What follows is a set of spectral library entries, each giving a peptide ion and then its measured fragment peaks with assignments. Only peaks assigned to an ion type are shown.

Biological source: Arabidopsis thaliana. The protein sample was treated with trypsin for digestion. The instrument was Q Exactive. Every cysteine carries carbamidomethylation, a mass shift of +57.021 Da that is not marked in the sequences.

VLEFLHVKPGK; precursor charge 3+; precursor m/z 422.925
333.208	56	y6²⁺
390.207	25	LEF internal
429.284	39	y4
463.288	49	y8²⁺
518.803	75	y9-H2O²⁺
527.808	70	y9²⁺
575.345	16	y10-H2O²⁺
584.350	100	y10²⁺
665.415	65	y6
739.412	19	b6
778.493	27	y7
925.558	18	y8
ID confidence: 99%